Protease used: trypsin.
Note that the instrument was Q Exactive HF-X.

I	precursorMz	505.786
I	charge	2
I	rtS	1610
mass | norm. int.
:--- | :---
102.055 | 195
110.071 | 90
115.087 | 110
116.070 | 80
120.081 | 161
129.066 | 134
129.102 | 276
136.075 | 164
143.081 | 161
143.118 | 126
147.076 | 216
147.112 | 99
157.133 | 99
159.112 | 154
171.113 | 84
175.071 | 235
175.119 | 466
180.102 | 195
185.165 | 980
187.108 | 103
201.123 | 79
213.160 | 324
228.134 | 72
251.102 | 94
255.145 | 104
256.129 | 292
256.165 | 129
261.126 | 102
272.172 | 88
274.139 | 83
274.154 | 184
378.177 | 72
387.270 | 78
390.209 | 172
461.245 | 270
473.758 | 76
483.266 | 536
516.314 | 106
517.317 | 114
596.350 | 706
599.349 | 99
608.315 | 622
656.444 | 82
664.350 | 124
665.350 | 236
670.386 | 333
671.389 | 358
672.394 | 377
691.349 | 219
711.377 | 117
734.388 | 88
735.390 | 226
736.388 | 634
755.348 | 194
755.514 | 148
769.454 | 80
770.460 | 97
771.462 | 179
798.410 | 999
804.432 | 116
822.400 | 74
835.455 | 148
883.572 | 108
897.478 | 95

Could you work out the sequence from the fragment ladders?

A precursor at m/z 505.786 with charge 2+ means a neutral mass of 1009.557 Da.

Take water plus a proton (19.018) as the start and read the y series from the C-terminus:
y1 175.119: +156.101 = R
y2 272.172: +97.053 = P
y4 483.266: +211.094 = maybe N + P; order not shown
y5 596.350: +113.084 = L/I
y6 711.377: +115.027 = D
y7 798.410: +87.033 = S
y8 897.478: +99.068 = V
From: last y ion; to: whole peptide (MH+); difference: 113.09 = L/I

Combined: LVSDL<211.094>PR. These steps give only the mass of each gap. I and L are not distinguished.

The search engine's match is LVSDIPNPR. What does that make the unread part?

Gap 211.094 -> PN (211.096)
The whole peptide comes to 1009.556 Da, against 1009.557 measured.

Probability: 99%
Identified fragments: 175.119 is y1 | 185.165 is a2 | 213.160 is b2 | 255.145 is y2-NH3 | 272.172 is y2 | 483.266 is y4 | 596.350 is y5 | 711.377 is y6 | 798.410 is y7 | 897.478 is y8
Probable co-eluting peptide: SSVAM(+15.99)ELVR (2+, m/z 504.26): 175.071 is b2 | 274.139 is b3 | 387.270 is y3 | 516.314 is y4 | 734.388 is y6